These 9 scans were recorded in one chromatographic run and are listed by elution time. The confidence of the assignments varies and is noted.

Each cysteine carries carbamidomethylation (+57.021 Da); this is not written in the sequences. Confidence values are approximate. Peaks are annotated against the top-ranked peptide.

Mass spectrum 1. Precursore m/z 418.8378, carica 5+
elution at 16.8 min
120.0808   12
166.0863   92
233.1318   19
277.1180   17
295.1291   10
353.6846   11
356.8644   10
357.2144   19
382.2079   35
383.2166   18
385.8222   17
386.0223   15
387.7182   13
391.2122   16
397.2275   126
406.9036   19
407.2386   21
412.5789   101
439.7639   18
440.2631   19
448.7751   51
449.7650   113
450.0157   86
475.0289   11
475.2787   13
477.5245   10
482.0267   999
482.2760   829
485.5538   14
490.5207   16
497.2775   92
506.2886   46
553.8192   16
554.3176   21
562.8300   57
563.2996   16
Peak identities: none
Proposed sequence: not identified

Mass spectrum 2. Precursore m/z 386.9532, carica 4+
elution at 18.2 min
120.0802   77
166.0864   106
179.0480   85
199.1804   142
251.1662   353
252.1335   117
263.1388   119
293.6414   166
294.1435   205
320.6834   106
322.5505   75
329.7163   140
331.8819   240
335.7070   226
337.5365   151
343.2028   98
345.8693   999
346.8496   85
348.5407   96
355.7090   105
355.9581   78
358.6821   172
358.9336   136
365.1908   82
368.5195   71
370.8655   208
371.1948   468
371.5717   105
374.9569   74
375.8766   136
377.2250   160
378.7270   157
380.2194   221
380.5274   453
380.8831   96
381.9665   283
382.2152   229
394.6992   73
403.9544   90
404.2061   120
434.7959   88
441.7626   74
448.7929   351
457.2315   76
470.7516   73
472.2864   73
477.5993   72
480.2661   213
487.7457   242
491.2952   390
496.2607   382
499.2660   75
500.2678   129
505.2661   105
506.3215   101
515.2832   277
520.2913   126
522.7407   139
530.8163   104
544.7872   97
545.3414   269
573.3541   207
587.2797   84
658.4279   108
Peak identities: none
Proposed sequence: no reliable match

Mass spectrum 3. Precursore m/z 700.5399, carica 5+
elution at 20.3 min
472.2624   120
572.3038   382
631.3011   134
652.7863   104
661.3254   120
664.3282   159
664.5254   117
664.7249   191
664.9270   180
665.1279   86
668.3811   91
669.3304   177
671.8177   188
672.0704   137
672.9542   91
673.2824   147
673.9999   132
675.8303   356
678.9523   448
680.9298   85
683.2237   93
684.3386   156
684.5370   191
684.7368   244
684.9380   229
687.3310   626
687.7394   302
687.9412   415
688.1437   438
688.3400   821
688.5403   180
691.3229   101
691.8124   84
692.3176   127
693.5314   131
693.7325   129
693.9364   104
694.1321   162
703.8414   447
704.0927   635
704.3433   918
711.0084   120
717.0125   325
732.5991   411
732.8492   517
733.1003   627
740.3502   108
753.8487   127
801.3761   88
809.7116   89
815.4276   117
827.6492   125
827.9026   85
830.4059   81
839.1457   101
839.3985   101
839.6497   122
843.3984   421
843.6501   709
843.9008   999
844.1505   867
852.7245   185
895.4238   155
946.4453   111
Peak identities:
* 472.2624 = b9++
* 572.3038 = b6
* 631.3011 = y15+++
* 673.9999 = y16+++
* 675.8303 = b12++
* 687.3310 = b7
* 687.7394 = precursor-CH4SO^5
* 687.9412 = precursor-CH4SO^5 isotope
* 688.1437 = precursor-CH4SO^5 2nd isotope
* 688.3400 = precursor-CH4SO^5 3rd isotope
* 717.0125 = y17+++
* 740.3502 = b13++
* 753.8487 = y11++
* 809.7116 = y19+++
* 815.4276 = b8
* 852.7245 = y20+++
* 895.4238 = y21+++
* 946.4453 = y15++
Proposed sequence: KGLSADDKKEYDEKAAKDKERYQKEM[Oxidation]ESY - fairly confident, 90%
Precursor error: +0.3 ppm | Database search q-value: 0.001

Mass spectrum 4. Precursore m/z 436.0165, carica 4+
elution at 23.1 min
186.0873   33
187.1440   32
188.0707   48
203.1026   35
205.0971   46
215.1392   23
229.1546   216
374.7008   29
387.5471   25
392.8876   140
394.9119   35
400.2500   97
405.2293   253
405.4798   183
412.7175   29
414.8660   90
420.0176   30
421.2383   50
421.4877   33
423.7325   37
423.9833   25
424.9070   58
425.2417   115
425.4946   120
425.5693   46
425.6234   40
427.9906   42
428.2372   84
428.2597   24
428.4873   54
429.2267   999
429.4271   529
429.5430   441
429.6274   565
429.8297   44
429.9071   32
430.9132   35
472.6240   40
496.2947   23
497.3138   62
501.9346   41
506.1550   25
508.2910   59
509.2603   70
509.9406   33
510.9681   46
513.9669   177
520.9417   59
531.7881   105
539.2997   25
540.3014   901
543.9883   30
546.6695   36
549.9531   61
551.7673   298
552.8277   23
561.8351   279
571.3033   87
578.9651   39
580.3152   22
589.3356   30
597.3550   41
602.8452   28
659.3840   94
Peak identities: none
Proposed sequence: none found

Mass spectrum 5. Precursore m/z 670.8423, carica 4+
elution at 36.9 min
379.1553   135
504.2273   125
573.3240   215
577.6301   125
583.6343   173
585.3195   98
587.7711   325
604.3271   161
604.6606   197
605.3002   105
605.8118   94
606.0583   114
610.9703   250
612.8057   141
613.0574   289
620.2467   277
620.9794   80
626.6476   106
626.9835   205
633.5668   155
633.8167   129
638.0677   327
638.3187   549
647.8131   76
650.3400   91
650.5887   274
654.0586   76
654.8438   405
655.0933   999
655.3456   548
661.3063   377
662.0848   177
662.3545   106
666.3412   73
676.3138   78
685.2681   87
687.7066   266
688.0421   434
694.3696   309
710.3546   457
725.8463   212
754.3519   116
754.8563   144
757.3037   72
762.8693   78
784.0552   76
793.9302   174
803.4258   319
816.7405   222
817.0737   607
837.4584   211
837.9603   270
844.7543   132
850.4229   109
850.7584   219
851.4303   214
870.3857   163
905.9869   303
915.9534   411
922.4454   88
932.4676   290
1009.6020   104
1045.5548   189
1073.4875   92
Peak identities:
* 379.1553 = b7++
* 504.2273 = b9++
* 583.6343 = b17+++
* 604.3271 = y17+++
* 604.6606 = y17+++ isotope
* 620.2467 = b6
* 626.6476 = b18+++
* 626.9835 = b18+++ isotope
* 654.8438 = precursor-CH4SO++++
* 655.0933 = precursor-CH4SO++++ isotope
* 655.3456 = precursor-CH4SO++++ 2nd isotope
* 666.3412 = precursor-H2O++++
* 676.3138 = b13++
* 687.7066 = y19+++
* 688.0421 = y19+++ isotope
* 725.8463 = b14++
* 754.3519 = b15++
* 754.8563 = b15++ isotope
* 757.3037 = b7
* 803.4258 = y7
* 816.7405 = b23+++
* 817.0737 = b23+++ isotope
* 837.4584 = y16++
* 837.9603 = y16++ isotope
* 850.4229 = b24+++
* 850.7584 = b24+++ isotope
* 870.3857 = b8
* 905.9869 = y17++
* 932.4676 = y8
* 1045.5548 = y9
Proposed sequence: RM[Oxidation]SGGDHLHSGTVVGKLEGEREVTL - confident, 99%
Precursor error: +0.1 ppm | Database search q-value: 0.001

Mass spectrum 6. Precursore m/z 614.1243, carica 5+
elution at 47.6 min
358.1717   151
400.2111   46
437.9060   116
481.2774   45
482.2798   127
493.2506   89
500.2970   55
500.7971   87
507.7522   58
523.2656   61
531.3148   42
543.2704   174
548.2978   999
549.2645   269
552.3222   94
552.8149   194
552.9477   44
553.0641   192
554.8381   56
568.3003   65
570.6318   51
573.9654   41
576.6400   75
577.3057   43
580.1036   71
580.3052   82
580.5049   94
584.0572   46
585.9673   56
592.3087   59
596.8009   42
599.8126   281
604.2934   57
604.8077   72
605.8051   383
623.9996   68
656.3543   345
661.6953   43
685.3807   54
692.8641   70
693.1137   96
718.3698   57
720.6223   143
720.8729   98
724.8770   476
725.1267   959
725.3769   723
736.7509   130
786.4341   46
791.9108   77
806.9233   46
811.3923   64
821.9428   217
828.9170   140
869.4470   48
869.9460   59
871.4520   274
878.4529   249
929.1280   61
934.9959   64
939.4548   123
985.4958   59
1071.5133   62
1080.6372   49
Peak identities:
* 400.2111 = y12+++
* 437.9060 = y13+++
* 507.7522 = y10++
* 543.2704 = y11++
* 552.9477 = b16+++
* 580.1036 = y28^5
* 580.3052 = y28^5 isotope
* 580.5049 = y28^5 2nd isotope
* 585.9673 = b17+++
* 599.8126 = y12++
* 656.3543 = y13++
* 791.9108 = y16++
* 828.9170 = b16++
* 869.4470 = b17-H2O++
* 869.9460 = b17-NH3++
* 878.4529 = b17++
* 934.9959 = b18++
Proposed sequence: AVQEGNGKTRTQTLDGVIIAAHGADSSRTL - tentative, 60%

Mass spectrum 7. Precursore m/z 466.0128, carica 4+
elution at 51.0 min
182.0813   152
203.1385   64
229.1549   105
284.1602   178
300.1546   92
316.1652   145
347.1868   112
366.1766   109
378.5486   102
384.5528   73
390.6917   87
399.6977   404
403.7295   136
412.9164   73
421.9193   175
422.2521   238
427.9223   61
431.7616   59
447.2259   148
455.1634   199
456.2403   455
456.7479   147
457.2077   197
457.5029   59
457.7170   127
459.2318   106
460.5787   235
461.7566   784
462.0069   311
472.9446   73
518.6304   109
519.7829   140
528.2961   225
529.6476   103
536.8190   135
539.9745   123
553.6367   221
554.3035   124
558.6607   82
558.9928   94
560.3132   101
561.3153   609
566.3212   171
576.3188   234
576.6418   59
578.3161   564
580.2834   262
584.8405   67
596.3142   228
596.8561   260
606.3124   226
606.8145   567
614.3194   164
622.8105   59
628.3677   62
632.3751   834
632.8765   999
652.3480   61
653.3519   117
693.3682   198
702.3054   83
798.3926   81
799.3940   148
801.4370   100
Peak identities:
* 347.1868 = y7++
* 403.7295 = y8++
* 427.9223 = b11+++
* 461.7566 = precursor-NH3++++
* 462.0069 = precursor-NH3++++ isotope
* 519.7829 = b9-NH3++
* 528.2961 = b9++
* 539.9745 = y15+++
* 576.3188 = b10-NH3++
* 578.3161 = y16+++
* 580.2834 = y6
* 584.8405 = b10++
* 632.3751 = b11-H2O++
* 632.8765 = b11-H2O++ isotope
* 693.3682 = y7
Proposed sequence: KDARVEVEKIIGRGSGF - leaning, 80%

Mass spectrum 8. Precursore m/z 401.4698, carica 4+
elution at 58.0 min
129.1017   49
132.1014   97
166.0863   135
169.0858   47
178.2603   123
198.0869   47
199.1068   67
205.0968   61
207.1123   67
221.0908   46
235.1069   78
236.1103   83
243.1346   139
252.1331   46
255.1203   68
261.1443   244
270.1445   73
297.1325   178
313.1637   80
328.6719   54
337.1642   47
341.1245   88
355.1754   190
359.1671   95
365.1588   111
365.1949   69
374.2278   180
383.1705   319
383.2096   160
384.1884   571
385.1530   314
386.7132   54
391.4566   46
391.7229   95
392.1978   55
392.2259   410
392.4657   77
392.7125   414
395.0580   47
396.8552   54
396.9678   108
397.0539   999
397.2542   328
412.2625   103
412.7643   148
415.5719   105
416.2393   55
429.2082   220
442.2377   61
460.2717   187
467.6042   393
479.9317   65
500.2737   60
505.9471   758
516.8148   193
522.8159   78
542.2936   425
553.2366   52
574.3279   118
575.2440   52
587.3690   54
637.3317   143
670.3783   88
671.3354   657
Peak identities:
* 166.0863 = y1
* 359.1671 = b3
* 396.9678 = precursor-H2O++++
* 415.5719 = y10+++
* 442.2377 = b11+++
* 460.2717 = y7++
* 467.6042 = y11+++
* 479.9317 = b12+++
* 505.9471 = y12+++
* 516.8148 = y8++
* 553.2366 = b5-H2O
* 574.3279 = y9++
Proposed sequence: SDRPDLDKQLRLF - fairly confident, 95%
Precursor error: -1.5 ppm | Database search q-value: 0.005

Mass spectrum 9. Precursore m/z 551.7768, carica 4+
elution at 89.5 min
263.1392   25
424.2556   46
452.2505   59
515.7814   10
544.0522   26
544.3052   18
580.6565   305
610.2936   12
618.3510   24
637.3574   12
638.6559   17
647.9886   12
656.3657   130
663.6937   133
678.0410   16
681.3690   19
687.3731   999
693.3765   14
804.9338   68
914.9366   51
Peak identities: none
Proposed sequence: no peptide assigned

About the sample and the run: The sample is from Chlamydomonas reinhardtii. Experimental condition: run type: fraction series; strain: UTEX 90; material: whole-cell native extract; treatment: DSSO crosslinking (0.5 mM, 1 hour); extract: size exclusion chromatography fraction of native extract; fraction: SEC fraction 14. Enzyme: chymotrypsin. Instrument = Orbitrap Fusion Lumos; fragmentation = CID.